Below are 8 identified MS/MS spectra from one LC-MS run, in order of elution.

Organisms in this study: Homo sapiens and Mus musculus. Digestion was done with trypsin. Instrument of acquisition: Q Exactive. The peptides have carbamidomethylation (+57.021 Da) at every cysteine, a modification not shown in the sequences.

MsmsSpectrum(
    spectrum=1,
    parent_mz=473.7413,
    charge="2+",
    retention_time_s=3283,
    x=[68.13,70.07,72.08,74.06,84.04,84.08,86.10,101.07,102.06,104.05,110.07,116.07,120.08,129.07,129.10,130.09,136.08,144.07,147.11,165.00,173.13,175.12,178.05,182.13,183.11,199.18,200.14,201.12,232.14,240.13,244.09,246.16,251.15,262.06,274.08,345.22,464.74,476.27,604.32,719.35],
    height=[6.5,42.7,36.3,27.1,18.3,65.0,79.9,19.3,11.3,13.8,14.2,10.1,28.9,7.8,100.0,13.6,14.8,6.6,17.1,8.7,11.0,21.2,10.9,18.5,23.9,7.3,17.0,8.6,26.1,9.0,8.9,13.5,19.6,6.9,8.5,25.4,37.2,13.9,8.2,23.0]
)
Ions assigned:
72.08	Imm-V
84.04	Imm-Q-NH3
86.10	Imm-L/I
101.07	a1
104.05	Imm-M
175.12	y1
200.14	a2
232.14	y2
345.22	y3
464.74	prec-H2O++
476.27	y4
604.32	y5
719.35	y6
Best hit: QVDQMLGR
ID confidence: very strong
Other candidates: none
Error: -2.3 ppm
Share of listed intensity explained: 39%
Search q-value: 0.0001
Organism: Homo sapiens

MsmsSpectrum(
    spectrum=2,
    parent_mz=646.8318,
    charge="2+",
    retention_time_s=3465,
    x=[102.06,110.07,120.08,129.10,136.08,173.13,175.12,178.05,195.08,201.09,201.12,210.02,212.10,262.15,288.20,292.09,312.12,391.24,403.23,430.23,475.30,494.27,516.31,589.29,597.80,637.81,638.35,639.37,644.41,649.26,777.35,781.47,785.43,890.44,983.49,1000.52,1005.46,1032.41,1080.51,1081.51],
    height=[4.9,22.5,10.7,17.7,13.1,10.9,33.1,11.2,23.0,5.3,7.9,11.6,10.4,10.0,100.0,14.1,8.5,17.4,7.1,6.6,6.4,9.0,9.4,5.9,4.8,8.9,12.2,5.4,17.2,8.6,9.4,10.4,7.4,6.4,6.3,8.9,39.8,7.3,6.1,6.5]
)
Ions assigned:
102.06	Imm-E
110.07	Imm-H
175.12	y1
201.09	internal AE
288.20	y2
312.12	b3
391.24	y6++
403.23	y3
494.27	internal HKID
516.31	y4
644.41	y5
649.26	b6
777.35	b7
781.47	y6
890.44	b8
1005.46	b9
Best hit: [Gln->pyro-Glu]-QAEAEHKIDLR
ID confidence: very strong
Other candidates: none
Error: -2.3 ppm
Share of listed intensity explained: 57%
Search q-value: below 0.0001
Organism: Homo sapiens

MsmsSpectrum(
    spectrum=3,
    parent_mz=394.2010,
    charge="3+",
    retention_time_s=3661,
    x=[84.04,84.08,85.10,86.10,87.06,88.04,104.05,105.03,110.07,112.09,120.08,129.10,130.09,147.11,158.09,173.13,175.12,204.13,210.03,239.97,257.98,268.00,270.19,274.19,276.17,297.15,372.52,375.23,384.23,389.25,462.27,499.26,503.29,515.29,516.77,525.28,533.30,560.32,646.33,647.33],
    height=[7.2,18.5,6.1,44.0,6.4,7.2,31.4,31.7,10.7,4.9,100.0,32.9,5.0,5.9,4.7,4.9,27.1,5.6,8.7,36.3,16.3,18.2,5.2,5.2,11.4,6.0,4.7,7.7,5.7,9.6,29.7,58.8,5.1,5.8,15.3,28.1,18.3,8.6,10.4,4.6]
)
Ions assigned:
84.04	Imm-E-H2O
86.10	Imm-L/I
87.06	Imm-N
104.05	Imm-M
112.09	Imm-R-NH3
120.08	Imm-F
158.09	y1-NH3
175.12	y1
276.17	y2
389.25	y3
503.29	y4
516.77	y9-NH3++
525.28	y9++
Best hit: MGREFGNLTR
ID confidence: very strong
Other candidates: none
Error: -0.6 ppm
Share of listed intensity explained: 44%
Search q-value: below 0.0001
Organism: Homo sapiens
Probably mixed in: RLNDFASTVR/3 at m/z 393.55, with b2 270.19, y2 274.19, y3 375.23, b3 384.23, y4 462.27, b4 499.26, y5 533.30, b5 646.33

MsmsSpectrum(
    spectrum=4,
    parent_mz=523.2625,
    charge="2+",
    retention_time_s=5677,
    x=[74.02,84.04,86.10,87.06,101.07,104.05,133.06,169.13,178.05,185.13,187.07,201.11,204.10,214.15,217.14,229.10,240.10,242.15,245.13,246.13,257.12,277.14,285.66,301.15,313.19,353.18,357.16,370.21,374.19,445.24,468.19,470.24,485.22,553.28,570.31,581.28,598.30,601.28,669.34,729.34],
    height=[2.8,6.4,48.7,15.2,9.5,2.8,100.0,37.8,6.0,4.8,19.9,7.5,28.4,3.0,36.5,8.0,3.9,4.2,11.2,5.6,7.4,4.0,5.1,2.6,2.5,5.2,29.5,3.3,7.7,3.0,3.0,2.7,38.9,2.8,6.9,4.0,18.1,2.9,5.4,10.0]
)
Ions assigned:
84.04	Imm-Q-NH3
86.10	Imm-L/I
87.06	Imm-N
101.07	Imm-Q
104.05	Imm-M
133.06	y1
185.13	internal IA
187.07	y2-NH3
201.11	internal MP-CO
204.10	y2
214.15	internal QI-CO
217.14	a2
229.10	internal MP
242.15	internal QI
245.13	b2
257.12	internal QQ
313.19	internal QIA
357.16	internal PMQ
370.21	internal QQI
445.24	y4
485.22	internal PMQQ
598.30	internal PMQQI
601.28	b5
669.34	internal PMQQIA
729.34	b6
Best hit: LMPMQQIAN
ID confidence: very strong
Other candidates: none
Error: +0.8 ppm
Share of listed intensity explained: 81%
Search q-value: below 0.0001
Organism: Homo sapiens

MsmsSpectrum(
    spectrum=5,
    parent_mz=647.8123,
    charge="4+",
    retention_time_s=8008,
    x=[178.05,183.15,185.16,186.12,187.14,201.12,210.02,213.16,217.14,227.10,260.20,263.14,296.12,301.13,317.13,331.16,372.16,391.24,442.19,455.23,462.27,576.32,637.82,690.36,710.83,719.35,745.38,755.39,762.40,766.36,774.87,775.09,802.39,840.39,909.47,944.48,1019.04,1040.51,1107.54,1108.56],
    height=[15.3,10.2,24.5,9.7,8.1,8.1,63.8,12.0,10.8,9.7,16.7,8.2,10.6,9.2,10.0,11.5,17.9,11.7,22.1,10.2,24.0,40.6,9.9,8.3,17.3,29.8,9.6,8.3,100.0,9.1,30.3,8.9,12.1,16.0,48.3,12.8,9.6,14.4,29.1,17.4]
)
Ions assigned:
260.20	y2
263.14	internal VY
301.13	internal WN
317.13	internal NAM
372.16	internal WNA
391.24	y3
442.19	internal PSEQ
455.23	y7++
462.27	y4
576.32	y5
710.83	b12++
762.40	y6
766.36	b13-NH3++
774.87	b13++
840.39	b14++
909.47	y7
944.48	b8
1040.51	y8
1107.54	b9
Best hit: ADSEKKWVYPSEQMFWNAMLK
ID confidence: very strong
Other candidates: none
Error: -1.5 ppm
Share of listed intensity explained: 59%
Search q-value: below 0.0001
Organism: Homo sapiens

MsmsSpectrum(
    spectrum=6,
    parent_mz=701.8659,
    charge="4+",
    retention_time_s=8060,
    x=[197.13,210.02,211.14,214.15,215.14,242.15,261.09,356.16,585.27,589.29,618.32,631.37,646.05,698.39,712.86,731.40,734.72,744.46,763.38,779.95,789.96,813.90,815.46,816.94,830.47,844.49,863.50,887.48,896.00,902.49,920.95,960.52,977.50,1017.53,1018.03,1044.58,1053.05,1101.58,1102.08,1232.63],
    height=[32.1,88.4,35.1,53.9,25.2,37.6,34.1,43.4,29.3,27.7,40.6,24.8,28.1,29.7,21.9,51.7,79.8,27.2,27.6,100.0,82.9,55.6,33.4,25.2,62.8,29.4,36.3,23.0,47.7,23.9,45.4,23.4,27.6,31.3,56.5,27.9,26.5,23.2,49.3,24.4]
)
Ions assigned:
214.15	a2
242.15	b2
356.16	b3-NH3
585.27	b5-H2O
631.37	y5
734.72	y19+++
744.46	y6
779.95	y13++
830.47	y14++
887.48	y15-NH3++
896.00	y15++
960.52	y16++
1017.53	y17++
1018.03	y17++ M+1
1053.05	y18++
1101.58	y19++
1102.08	y19++ M+1
Best hit: QLMETPANEMTPTRFAEIIEKNLK
ID confidence: strong
Other candidates: none
Error: +3.4 ppm
Share of listed intensity explained: 46%
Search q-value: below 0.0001
Organism: Homo sapiens

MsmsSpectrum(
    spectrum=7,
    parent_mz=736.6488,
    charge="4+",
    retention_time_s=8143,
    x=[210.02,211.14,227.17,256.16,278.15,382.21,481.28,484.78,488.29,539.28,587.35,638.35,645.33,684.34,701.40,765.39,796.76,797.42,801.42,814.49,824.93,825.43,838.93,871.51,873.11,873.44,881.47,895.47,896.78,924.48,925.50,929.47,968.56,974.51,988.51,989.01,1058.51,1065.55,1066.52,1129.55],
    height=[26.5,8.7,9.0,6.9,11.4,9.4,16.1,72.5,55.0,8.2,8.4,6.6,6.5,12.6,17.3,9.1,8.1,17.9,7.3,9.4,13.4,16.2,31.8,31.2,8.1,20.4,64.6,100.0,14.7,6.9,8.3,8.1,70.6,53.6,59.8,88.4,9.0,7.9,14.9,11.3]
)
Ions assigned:
211.14	internal PL
227.17	internal II
278.15	y2
382.21	internal PGLN
481.28	internal PGLNV
484.78	y9++
488.29	y4
587.35	y5
684.34	b6
701.40	y6
765.39	b14++
797.42	b7
814.49	y7
838.93	b15++
871.51	y8
895.47	b16++
968.56	y9
988.51	b17++
989.01	b17++ M+1
1065.55	b19++
Best hit: DLNRGQIIGEGRYGFLWPGLNVPLMK
ID confidence: very strong
Other candidates: none
Error: +2.4 ppm
Share of listed intensity explained: 67%
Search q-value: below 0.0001
Organism: Homo sapiens

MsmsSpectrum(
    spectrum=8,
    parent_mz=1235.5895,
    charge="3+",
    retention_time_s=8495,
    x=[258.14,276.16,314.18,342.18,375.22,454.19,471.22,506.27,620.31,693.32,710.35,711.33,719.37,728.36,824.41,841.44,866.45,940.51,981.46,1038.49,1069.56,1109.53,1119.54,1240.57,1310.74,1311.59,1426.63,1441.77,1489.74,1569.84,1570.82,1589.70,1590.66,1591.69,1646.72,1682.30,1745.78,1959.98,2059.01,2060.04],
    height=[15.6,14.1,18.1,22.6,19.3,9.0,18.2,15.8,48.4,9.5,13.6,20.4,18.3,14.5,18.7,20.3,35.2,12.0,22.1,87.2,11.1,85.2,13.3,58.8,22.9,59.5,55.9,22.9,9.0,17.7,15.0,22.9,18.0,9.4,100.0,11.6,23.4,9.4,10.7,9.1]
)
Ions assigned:
258.14	y2-H2O
276.16	y2
314.18	a4
342.18	b4
375.22	y3
454.19	b5-NH3
471.22	b5
506.27	y4
620.31	y5
710.35	b8-H2O
711.33	b8-NH3
719.37	y6
728.36	b8
824.41	b9-NH3
841.44	b9
866.45	y7
940.51	b10
981.46	y8
1038.49	y9
1069.56	b11
1109.53	y10
1240.57	y11
1310.74	b13
1311.59	y12
1426.63	y13
1441.77	b14
1569.84	b15
1589.70	y14
1646.72	y15
1682.30	y31++
1745.78	y16
1959.98	b19
2059.01	b20
Best hit: NAGVEGSLIVEKIMQSSSEVGYDAMAGDFVNMVEK
ID confidence: very strong
Other candidates: none
Error: +1.3 ppm
Share of listed intensity explained: 92%
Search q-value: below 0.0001
Organism: Homo sapiens